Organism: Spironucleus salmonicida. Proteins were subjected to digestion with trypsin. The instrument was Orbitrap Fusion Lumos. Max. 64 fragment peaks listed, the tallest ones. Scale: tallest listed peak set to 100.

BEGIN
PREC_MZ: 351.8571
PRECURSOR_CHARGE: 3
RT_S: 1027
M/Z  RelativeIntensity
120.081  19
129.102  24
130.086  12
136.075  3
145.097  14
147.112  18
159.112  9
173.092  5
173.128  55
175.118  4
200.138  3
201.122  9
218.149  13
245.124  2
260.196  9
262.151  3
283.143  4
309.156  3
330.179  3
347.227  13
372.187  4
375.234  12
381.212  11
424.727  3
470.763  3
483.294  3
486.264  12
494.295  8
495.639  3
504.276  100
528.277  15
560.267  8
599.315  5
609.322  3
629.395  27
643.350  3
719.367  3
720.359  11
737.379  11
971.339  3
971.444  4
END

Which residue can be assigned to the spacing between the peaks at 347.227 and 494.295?
It works out to 147.068, which fits phenylalanine (F) (residue mass 147.068).

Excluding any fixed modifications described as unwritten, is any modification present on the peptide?
None.

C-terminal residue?
K, that is, lysine.

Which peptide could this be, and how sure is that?
  STKQDFSIK (confident, 99%)

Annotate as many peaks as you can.
129.10 (y1-H2O) | 120.08 (immonium F) | 147.11 (y1) | 347.23 (y3) | 130.09 (y1-NH3) | 720.36 (y6-NH3) | 737.38 (y6) | 260.20 (y2) | 560.27 (b5) | 494.30 (y4) | 372.19 (KQD internal) | 609.32 (y5) | 719.37 (y6-H2O) | 424.73 (y7-NH3(2+))